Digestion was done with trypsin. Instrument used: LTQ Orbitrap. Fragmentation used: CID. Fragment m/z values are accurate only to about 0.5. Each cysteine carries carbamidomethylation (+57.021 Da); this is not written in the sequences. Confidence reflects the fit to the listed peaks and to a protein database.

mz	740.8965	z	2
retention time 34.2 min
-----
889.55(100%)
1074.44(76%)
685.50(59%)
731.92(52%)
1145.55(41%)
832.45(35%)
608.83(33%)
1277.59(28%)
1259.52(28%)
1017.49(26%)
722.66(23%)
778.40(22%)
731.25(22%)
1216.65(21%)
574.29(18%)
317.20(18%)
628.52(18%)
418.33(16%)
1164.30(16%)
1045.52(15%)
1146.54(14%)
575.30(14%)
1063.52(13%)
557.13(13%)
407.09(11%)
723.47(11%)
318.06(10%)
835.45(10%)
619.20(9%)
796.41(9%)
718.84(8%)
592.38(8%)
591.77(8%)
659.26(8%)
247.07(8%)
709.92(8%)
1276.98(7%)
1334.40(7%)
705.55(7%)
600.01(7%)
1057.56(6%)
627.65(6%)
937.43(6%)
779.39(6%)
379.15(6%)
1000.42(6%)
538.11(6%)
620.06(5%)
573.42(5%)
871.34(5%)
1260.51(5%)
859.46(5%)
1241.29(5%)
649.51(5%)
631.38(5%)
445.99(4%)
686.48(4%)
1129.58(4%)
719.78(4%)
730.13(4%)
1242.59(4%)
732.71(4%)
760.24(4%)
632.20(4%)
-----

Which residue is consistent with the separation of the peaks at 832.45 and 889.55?
The interval measures 57.10 and matches glycine (G), residue mass 57.02.

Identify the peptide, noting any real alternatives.
1. YTAAGQGFGPLTIGK (99%)

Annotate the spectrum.
317.20 (y3), 418.33 (y4), 628.52 (y6), 685.50 (y7), 832.45 (y8), 889.55 (y9), 1017.49 (y10), 1074.44 (y11), 1145.55 (y12), 573.42 (y12^2), 1216.65 (y13), 608.83 (y13^2), 659.26 (y14^2), 407.09 (b4), 592.38 (b6), 649.51 (b7), 796.41 (b8), 1063.52 (b11), 1164.30 (b12), 1277.59 (b13), 871.34 (y9-H2O), 1000.42 (y10-NH3), 1057.56 (y11-NH3), 247.07 (b2-H2O), 574.29 (b6-H2O), 631.38 (b7-H2O), 778.40 (b8-H2O), 835.45 (b9-H2O), 1045.52 (b11-H2O), 1259.52 (b13-H2O), 379.15 (a4), 731.92 (precursor-H2O^2), 686.48 (y7 iso1)

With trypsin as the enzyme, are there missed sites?
No.

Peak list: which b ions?
b4, b6, b7, b8, b11, b12 and b13.